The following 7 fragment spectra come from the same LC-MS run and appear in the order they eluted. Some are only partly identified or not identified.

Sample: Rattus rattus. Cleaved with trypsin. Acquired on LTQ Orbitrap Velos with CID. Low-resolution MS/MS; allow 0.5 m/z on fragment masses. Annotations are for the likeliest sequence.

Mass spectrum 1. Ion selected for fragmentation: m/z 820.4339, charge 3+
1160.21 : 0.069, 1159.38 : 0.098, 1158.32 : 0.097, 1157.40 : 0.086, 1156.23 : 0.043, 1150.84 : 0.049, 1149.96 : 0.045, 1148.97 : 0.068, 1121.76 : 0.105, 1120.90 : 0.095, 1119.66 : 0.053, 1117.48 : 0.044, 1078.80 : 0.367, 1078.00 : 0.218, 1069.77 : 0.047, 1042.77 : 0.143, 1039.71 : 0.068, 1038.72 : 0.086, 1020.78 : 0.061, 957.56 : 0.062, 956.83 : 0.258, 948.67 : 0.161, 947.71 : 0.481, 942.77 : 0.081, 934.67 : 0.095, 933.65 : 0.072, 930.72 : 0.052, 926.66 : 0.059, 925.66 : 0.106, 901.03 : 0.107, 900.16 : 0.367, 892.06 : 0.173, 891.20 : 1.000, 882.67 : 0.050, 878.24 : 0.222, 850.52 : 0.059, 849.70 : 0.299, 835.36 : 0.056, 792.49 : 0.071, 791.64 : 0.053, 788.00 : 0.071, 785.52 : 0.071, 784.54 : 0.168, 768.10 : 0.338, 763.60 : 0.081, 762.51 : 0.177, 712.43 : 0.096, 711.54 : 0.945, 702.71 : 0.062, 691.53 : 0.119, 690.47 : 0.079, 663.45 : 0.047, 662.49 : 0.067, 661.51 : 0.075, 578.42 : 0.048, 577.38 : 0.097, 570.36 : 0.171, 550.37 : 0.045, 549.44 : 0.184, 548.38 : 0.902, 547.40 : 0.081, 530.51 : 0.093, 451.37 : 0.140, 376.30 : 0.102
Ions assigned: 451.37 is y1 +K[iTRAQ8plex]; 548.38 is y2 +P; 661.51 is y3 +I; 762.51 is y4 +T; 925.66 is y5 +Y; 1038.72 is y6 +L; 1042.77 is y15²⁺; 376.30 is b1 +[iTRAQ8plex]-A; 577.38 is b3 +SN; 690.47 is b4 +L; 1121.76 is b8; 711.54 is b10²⁺ +YD[Cation:Na]; 768.10 is b11²⁺ +L; 849.70 is b12²⁺ +Y; 900.16 is b13²⁺ +T; 956.83 is b14²⁺ +I; 1020.78 is y6-H2O; 891.20 is b13-H2O²⁺; 947.71 is b14-H2O²⁺; 549.44 is y2 M+1; 578.42 is b3 M+1; 763.60 is y4 M+1; 926.66 is y5 M+1; 1039.71 is y6 M+1
Potential peptides:
1) [iTRAQ8plex]-ASNLENSTYDLYTIPK[iTRAQ8plex] and a sodium ion in place of a proton (+21.982 Da), position not fixed by the fragments - probable

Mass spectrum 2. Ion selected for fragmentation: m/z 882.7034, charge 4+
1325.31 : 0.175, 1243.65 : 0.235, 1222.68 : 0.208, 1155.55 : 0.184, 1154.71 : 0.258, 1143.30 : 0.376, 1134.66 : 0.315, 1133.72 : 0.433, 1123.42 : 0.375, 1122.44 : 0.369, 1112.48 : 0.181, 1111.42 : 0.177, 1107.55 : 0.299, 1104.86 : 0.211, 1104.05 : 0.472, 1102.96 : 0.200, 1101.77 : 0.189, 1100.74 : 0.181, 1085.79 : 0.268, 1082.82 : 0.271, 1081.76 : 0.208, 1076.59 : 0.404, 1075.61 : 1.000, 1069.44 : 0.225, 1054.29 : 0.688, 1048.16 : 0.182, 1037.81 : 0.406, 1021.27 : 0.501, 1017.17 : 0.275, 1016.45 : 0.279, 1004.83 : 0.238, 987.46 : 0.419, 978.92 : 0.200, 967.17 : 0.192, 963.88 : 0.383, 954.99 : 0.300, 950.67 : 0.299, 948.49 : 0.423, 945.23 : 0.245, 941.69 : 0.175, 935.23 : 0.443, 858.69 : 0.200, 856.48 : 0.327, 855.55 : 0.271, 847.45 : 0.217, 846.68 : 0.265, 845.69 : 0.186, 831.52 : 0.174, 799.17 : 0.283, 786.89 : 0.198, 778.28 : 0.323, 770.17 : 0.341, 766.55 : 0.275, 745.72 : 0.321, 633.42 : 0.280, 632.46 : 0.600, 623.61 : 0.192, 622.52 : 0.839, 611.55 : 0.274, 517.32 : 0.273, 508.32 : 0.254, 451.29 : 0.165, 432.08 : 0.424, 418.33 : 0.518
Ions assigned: 451.29 is y1 +K[iTRAQ8plex]; 508.32 is y2 +G; 622.52 is y3 +N; 766.55 is y5 +GS; 950.67 is y7 +SP; 1037.81 is y8 +S; 611.55 is y10²⁺ +PS; 786.89 is y13²⁺ +SLE[Cation:Na]; 1004.83 is y22³⁺; 418.33 is b1 +[iTRAQ8plex]-L; 517.32 is b2 +V; 632.46 is b3 +D; 745.72 is b4 +I; 858.69 is b5 +I; 1133.72 is b7 +C[Carbamidomethyl]D; 978.92 is b11²⁺; 845.69 is y6-H2O; 846.68 is y6-NH3; 623.61 is y3 M+1; 633.42 is b3 M+1; 1134.66 is b7 M+1
Potential peptides:
1) [iTRAQ8plex]-LVDIIC[Carbamidomethyl]DK[iTRAQ8plex]M[Oxidation]NESLEPSSSPGSNGK[iTRAQ8plex] and a sodium ion in place of a proton (+21.982 Da), position not fixed by the fragments - favoured
2) [iTRAQ8plex]-LVDIIC[Carbamidomethyl]DK[iTRAQ8plex]MNESLEPSSSP[Oxidation]GSNGK[iTRAQ8plex] with a sodium ion in place of a proton (+21.982 Da); the site is not settled - outside chance
The site of the modification is ambiguous.

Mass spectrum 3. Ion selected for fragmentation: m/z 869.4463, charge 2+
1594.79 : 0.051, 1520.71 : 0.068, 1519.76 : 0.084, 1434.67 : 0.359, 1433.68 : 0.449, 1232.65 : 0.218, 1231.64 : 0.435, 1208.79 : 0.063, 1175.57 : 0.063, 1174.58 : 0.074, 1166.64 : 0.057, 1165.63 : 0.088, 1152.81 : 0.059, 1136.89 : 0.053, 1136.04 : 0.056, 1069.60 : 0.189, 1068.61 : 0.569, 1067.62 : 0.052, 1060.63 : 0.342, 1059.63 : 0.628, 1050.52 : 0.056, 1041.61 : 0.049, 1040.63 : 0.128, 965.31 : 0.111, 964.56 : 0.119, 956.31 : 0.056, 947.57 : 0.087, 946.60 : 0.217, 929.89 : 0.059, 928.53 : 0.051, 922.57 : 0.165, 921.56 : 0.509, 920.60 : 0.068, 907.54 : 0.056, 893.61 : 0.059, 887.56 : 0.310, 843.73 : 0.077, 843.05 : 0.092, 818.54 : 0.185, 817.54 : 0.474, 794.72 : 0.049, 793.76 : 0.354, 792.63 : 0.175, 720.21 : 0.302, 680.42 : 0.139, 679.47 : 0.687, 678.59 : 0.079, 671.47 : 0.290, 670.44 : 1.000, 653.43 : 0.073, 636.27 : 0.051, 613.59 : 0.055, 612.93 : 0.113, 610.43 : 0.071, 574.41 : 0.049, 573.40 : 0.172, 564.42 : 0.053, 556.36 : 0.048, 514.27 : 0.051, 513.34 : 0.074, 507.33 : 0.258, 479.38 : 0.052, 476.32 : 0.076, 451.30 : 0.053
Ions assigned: 476.32 is y4; 573.40 is y5 +P; 670.44 is y6 +P; 817.54 is y7 +F; 946.60 is y8 +E; 1059.63 is y9 +I; 1174.58 is y10 +D; 1231.64 is y11 +G; 507.33 is b1 +[iTRAQ8plex]-W[Oxidation]; 564.42 is b2 +G; 679.47 is b3 +D; 792.63 is b4 +I; 921.56 is b5 +E; 1068.61 is b6 +F; 1165.63 is b7 +P; 556.36 is y5-NH3; 653.43 is y6-NH3; 928.53 is y8-H2O; 1050.52 is b6-H2O; 479.38 is a1; 893.61 is a5; 1040.63 is a6; 574.41 is y5 M+1; 671.47 is y6 M+1; 680.42 is b3 M+1; 818.54 is y7 M+1; 922.57 is b5 M+1; 947.57 is y8 M+1; 1060.63 is y9 M+1; 1069.60 is b6 M+1; 1166.64 is b7 M+1; 1175.57 is y10 M+1; 1232.65 is y11 M+1
Potential peptides:
1) [iTRAQ8plex]-W[Oxidation]GDIEFPPPFGR - probable
Mods: an iTRAQ 8-plex tag on the N-terminus and oxidation on W1
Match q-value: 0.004

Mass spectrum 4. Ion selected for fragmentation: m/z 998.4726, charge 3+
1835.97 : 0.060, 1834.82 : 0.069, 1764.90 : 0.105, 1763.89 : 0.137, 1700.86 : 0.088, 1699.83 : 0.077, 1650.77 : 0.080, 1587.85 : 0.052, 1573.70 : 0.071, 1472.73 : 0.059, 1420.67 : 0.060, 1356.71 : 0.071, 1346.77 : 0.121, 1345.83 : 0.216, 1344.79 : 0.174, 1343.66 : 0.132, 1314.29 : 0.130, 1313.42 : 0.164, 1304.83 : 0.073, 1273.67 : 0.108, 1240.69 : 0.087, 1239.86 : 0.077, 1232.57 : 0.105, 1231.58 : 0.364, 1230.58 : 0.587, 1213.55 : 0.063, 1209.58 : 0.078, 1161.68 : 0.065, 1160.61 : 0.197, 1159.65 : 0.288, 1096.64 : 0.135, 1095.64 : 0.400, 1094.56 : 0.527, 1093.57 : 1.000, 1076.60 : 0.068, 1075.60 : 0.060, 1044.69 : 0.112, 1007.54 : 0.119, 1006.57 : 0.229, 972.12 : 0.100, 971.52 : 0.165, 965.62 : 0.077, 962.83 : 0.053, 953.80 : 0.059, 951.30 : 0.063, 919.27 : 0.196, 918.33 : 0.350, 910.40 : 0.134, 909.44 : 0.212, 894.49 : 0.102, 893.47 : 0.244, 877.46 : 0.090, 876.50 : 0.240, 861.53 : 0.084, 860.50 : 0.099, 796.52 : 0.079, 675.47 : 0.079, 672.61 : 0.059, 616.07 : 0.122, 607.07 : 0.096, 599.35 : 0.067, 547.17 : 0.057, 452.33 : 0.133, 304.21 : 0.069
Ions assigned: 304.21 is y2 +ER; 675.47 is y5 +QNE; 893.47 is y6 +W[Dioxidation]; 1006.57 is y7 +L; 1093.57 is y8 +S; 1230.58 is y9 +H; 616.07 is y9²⁺; 1343.66 is y10 +L; 672.61 is y10²⁺; 1472.73 is y11 +E; 1573.70 is y12 +T; 1834.82 is y15 +GGF; 918.33 is y15²⁺; 452.33 is b1 +[iTRAQ8plex]-F; 599.35 is b2 +M[Oxidation]; 860.50 is b4 +FN; 1044.69 is b6 +IA; 1159.65 is b7 +D; 1273.67 is b9 +GG; 1420.67 is b10 +F; 1650.77 is b12 +TE; 1763.89 is b13 +L; 951.30 is b14²⁺ +H; 1345.83 is b20²⁺; 876.50 is y6-NH3; 1075.60 is y8-H2O; 1076.60 is y8-NH3; 1213.55 is y9-NH3; 877.46 is y6-NH3 M+1; 894.49 is y6 M+1; 1007.54 is y7 M+1; 1094.56 is y8 M+1; 1160.61 is b7 M+1; 1231.58 is y9 M+1; 1764.90 is b13 M+1; 1835.97 is y15 M+1
Potential peptides:
1) [iTRAQ8plex]-FM[Oxidation]FNIADGGFTELHSLW[Dioxidation]QNEER - probable
Mods: an iTRAQ 8-plex tag on the N-terminus, oxidation on M2 and dioxidation on W17
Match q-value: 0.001

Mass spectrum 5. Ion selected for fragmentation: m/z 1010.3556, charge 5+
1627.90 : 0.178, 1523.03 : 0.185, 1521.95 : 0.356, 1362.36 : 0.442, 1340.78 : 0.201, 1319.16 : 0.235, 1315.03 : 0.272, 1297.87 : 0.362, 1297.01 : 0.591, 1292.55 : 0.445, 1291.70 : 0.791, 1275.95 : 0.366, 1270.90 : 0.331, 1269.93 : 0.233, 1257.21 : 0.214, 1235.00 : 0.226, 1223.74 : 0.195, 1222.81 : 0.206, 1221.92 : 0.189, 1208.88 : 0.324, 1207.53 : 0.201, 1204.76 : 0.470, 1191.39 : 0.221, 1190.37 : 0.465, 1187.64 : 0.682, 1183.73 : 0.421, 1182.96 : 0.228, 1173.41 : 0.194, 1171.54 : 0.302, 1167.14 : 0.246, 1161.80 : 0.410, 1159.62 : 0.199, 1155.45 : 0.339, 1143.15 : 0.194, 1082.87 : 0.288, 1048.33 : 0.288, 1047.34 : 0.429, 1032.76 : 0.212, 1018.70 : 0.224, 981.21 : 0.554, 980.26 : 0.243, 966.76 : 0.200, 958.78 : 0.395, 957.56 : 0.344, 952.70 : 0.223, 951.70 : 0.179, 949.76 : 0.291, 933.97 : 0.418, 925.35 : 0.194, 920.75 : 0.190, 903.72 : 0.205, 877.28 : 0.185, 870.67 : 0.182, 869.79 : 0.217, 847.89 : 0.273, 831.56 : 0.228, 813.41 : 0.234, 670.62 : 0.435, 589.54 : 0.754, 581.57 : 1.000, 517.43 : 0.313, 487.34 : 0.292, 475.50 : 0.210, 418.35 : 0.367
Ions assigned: 487.34 is y4; 1032.76 is y6 +LK[iTRAQ8plex]; 1235.00 is y8 +SD; 869.79 is y12²⁺; 1082.87 is y16²⁺; 1190.37 is y18²⁺ +SQ; 831.56 is y19³⁺ +I; 1319.16 is y21²⁺ +SG; 1291.70 is y29³⁺; 418.35 is b1 +[iTRAQ8plex]-I; 517.43 is b2 +V; 949.76 is b3 +K[iTRAQ8plex]; 475.50 is b3²⁺
Potential peptides:
1) [iTRAQ8plex]-IVK[iTRAQ8plex]P[Oxidation]NGEK[iTRAQ8plex]PDEFESGISQALLELEM[Oxidation]NSDLK[iTRAQ8plex]AQLR - outside chance
2) [iTRAQ8plex]-IVK[iTRAQ8plex]PNGEK[iTRAQ8plex]P[Oxidation]DEFESGISQALLELEM[Oxidation]NSDLK[iTRAQ8plex]AQLR - outside chance
The site of the modification is ambiguous.

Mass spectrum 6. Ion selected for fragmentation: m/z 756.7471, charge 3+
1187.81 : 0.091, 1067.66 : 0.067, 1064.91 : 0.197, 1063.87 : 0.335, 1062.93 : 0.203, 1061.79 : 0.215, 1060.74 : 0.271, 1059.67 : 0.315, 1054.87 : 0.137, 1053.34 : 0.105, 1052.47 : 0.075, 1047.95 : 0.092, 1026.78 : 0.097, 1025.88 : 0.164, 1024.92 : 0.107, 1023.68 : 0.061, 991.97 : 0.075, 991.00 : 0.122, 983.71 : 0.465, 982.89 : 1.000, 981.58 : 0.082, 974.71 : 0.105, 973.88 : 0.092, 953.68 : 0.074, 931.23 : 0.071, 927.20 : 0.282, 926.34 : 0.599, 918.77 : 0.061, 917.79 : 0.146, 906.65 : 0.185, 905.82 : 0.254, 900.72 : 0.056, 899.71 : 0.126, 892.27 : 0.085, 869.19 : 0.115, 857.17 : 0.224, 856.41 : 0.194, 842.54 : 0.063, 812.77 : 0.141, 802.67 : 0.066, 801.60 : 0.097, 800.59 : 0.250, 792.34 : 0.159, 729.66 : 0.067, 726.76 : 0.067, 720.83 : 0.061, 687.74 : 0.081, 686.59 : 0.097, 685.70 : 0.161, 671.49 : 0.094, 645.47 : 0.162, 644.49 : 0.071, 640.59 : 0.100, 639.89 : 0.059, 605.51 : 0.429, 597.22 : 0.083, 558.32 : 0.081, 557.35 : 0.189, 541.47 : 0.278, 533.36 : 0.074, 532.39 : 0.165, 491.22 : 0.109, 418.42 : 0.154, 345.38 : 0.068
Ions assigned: none made
Potential peptides: no peptide assigned

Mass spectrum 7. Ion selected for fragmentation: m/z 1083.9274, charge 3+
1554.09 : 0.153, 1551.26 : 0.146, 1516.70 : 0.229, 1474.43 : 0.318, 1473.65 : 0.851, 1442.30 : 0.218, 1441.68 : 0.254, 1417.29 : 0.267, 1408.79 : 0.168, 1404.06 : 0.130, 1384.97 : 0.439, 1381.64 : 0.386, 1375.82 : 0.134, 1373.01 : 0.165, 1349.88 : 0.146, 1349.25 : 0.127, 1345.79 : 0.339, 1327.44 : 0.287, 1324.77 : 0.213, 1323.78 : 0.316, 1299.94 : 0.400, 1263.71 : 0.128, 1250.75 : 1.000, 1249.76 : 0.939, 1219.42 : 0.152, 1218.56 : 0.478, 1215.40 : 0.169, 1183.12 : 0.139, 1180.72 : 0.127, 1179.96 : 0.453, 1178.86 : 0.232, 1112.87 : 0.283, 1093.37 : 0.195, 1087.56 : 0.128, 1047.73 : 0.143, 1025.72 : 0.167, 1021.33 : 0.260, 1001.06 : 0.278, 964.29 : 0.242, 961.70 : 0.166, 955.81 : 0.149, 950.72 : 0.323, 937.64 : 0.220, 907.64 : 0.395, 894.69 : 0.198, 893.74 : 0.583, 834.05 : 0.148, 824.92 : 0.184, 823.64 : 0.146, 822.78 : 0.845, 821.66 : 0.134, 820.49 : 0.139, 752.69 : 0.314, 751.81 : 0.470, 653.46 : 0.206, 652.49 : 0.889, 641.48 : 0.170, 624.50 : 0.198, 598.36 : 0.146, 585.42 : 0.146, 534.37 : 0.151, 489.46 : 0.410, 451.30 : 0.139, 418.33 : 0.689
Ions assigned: 451.30 is y1 +K[iTRAQ8plex]; 598.36 is y2 +M[Oxidation]; 1323.78 is y10; 1299.94 is y23²⁺; 1381.64 is y24²⁺ +Y; 418.33 is b1 +[iTRAQ8plex]-L; 489.46 is b2 +A; 652.49 is b3 +Y; 751.81 is b4 +V; 822.78 is b5 +A; 893.74 is b6 +A; 950.72 is b7 +G; 1087.56 is b8 +D[Cation:Na]; 834.05 is b14²⁺; 907.64 is b15²⁺ +F; 964.29 is b16²⁺ +I; 1021.33 is b18²⁺ +GG; 937.64 is y5-NH3; 624.50 is a3; 1025.72 is y6 or y17²⁺; 653.46 is b3 M+1; 823.64 is b5 M+1; 894.69 is b6 M+1; 1324.77 is y10 M+1
Potential peptides:
1) [iTRAQ8plex]-LAYVAAGDLAPINAFIGGLAAQEVM[Oxidation]K[iTRAQ8plex], carrying a sodium ion in place of a proton (+21.982 Da) at an undetermined site - uncertain